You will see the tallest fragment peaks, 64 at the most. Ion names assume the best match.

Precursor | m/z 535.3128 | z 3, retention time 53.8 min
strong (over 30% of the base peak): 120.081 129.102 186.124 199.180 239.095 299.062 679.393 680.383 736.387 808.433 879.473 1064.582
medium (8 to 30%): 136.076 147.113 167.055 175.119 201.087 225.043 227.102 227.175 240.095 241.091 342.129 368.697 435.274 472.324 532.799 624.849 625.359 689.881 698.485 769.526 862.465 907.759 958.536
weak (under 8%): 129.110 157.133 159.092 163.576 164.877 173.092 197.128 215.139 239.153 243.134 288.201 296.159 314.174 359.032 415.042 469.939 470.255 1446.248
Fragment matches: {"175.119": "y1 +R", "288.201": "y2 +I", "435.274": "y3 +F", "679.393": "y5 +PF", "808.433": "y6 +E", "879.473": "y7 +A", "1064.582": "y9 +GK", "532.799": "y9++", "624.849": "y11++ +AL", "227.175": "b2 +LL", "680.383": "y12-H2O++", "199.180": "a2", "173.092": "internal EA-CO", "186.124": "internal GK", "201.087": "internal EA", "215.139": "internal LE-CO", "227.102": "internal EP", "243.134": "internal LE", "296.159": "internal LEA-H2O", "314.174": "internal LEA", "120.081": "imm(F)"}
ID: LLEALGKAEPFFIR
Est. probability: 0.99
Modifications: none
Precursor mass error: +2.0 ppm
Intensity explained: 56%
From protein: Unconventional myosin-IXb (MYO9B, Q13459)
Location: 838-851
Taxon: Homo sapiens
Precursor neutral mass: 1602.917 Da
Order not shown by the fragments: A4-L5, G6-K7, P10-F11

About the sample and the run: Organism(s): Homo sapiens. The study asks which proteins human primary monocyte-derived macrophages secrete in extracellular vesicles during influenza A virus infection. Vesicles were isolated from macrophage culture supernatants and analysed by LC-MS/MS. enzyme=trypsin. Fragmentation by HCD.